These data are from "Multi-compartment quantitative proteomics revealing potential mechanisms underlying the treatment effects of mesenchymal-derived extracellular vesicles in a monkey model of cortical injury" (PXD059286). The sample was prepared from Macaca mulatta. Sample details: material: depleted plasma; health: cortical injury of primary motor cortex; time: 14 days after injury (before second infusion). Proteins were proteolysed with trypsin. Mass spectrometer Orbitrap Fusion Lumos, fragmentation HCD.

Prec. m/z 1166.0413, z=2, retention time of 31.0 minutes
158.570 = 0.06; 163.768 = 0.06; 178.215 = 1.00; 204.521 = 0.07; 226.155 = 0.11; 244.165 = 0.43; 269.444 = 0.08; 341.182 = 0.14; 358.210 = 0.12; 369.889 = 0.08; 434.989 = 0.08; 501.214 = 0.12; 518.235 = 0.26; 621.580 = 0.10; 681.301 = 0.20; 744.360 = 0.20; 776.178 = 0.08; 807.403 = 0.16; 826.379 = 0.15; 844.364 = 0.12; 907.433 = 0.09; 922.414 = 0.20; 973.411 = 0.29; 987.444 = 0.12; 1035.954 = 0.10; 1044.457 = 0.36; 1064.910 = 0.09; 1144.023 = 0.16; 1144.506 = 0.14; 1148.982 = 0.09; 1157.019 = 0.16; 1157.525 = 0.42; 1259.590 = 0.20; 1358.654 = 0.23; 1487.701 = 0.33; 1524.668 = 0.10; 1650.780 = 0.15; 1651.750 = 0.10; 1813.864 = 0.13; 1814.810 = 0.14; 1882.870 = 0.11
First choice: TKEEYRHSEVVEYYC(cam)NPK
Confidence: 0.99
Modifications: carbamidomethylation on C15; Elemental formula: C102H151N27O34S; Precursor error: +1.8 ppm; Intensity explained: 65%; Neutral mass: 2330.068 Da
Annotation: y2-H2O+ 226.155, y2+ 244.165, b3-H2O+ 341.182, y3+ 358.210, y4-NH3+ 501.214, y4+ 518.235, y5+ 681.301, b12++ 744.360, b6+ 807.403, y6+ 844.364, b14++ 907.433, y14++ 922.414, y7+ 973.411, b15++ 987.444, b16-NH3++ 1035.954, b16++ 1044.457, precursor-H2O++ 1157.019, precursor-NH3++ 1157.525, b10+ 1259.590, b11+ 1358.654, b12+ 1487.701, y12+ 1524.668, b13+ 1650.780, b14+ 1813.864